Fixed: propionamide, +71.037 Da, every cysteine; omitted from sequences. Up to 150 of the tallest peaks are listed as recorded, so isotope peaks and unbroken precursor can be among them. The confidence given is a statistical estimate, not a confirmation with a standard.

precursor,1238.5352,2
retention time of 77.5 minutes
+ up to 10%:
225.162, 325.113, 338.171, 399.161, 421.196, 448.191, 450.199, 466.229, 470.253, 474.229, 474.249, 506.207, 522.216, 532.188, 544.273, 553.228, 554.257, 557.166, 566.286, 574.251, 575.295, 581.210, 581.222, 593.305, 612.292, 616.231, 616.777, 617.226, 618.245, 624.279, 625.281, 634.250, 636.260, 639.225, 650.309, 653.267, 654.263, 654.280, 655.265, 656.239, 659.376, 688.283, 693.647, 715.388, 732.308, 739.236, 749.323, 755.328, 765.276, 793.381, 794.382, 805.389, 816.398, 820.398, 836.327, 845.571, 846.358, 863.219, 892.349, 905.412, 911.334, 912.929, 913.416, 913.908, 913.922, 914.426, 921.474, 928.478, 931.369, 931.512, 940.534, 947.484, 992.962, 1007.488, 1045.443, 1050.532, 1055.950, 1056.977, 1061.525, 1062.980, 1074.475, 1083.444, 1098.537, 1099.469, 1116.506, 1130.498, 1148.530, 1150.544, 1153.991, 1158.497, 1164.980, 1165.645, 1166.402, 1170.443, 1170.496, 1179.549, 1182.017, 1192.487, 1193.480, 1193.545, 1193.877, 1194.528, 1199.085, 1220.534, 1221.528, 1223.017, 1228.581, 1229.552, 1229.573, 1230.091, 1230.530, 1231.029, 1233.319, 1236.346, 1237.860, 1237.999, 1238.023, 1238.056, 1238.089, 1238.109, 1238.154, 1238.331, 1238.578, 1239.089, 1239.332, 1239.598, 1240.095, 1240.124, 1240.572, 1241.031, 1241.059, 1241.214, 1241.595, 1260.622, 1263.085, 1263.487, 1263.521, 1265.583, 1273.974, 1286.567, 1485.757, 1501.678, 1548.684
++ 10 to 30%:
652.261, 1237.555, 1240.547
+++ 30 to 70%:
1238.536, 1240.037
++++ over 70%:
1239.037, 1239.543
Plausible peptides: {"GYGESSAPPEIEEYCMEVLCK": 0.60, "another sequence or form": 0.40}
Neutral mass: 2475.056 Da
Matched peaks: 1130.498 = y8, 1501.678 = y11, 912.929 = y14²⁺, 581.222 = b6, 652.261 = b7, 749.323 = b8, 846.358 = b9, 634.250 = b7-H2O, 553.228 = a6, 1229.552 = prec-H2O²⁺, 1238.536 = prec²⁺, 653.267 = b7 13C, 1239.037 = prec²⁺ 13C, 1239.543 = prec²⁺ 13C2, 1240.037 = prec²⁺ 13C3

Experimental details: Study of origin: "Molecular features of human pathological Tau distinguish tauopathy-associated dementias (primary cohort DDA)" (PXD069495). organism=Homo sapiens. Recorded for this sample: material: cerebral cortex; clinical group: chronic traumatic encephalopathy; extract: sarkosyl-insoluble fraction. Enzyme: trypsin. The instrument in this experiment was timsTOF Pro.